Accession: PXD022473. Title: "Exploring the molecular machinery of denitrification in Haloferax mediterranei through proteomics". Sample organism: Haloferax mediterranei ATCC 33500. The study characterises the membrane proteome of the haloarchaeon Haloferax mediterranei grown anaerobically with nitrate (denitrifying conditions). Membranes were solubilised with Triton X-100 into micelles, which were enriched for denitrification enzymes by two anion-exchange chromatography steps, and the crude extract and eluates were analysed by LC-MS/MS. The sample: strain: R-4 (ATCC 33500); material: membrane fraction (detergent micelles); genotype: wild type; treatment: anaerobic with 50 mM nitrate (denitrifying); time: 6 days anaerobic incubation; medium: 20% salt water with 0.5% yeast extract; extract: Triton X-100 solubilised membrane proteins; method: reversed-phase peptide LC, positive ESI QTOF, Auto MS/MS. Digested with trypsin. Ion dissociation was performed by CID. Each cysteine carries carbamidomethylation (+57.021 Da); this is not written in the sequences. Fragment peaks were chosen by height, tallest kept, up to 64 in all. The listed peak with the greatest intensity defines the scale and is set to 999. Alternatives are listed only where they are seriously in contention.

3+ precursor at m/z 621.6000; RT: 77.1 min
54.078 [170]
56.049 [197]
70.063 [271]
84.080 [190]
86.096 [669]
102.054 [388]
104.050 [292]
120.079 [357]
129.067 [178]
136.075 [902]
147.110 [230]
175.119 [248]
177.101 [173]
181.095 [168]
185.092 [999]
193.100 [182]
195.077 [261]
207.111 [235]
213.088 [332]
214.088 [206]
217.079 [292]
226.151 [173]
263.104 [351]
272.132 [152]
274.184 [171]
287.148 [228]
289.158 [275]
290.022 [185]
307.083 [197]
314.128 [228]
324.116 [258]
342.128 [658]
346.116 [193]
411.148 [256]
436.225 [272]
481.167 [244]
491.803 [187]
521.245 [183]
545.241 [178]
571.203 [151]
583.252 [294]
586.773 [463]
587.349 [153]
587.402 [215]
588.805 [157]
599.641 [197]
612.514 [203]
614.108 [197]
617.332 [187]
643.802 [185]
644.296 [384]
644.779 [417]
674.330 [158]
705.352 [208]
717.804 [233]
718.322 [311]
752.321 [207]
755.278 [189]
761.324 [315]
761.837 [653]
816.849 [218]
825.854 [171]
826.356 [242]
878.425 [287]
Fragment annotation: y1 +R = 175.119, y2 +N = 289.158, y3 +F = 436.225, y4^2+ +H = 287.148, y5 +T = 674.330, y7 +GF = 878.425, y8^2+ +Y = 521.245, y9^2+ +M = 586.773, y11^2+ +FD = 717.804, y12^2+ +S = 761.324, y13^2+ +E = 825.854, y14^3+ +P = 583.252, b2 +DP = 213.088, b3 +E = 342.128, y2-17 = 272.132, y12-18^2+ = 752.321, y13-18^2+ = 816.849, b2-18 = 195.077, b3-18 = 324.116, b4-18 = 411.148, a2 = 185.092, a3 = 314.128, internal-ES = 217.079, immonium P = 70.063, immonium E = 102.054, immonium M = 104.050, immonium F = 120.079, immonium Y = 136.075, y13^2+ M+1 = 826.356
Proposed peptide: DPESFDMYGFTHFNR, probability 0.99
PTMs: none | Calculated mass: 1861.7730 Da | Mass error: +2.8 ppm | Intensity explained: 53% | Cleavages seen: 12 of 14 | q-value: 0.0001 | Protein's organism: Haloferax mediterranei | Neutral mass: 1861.778 Da | Residues whose order the peaks leave open: F5-D6, G9-F10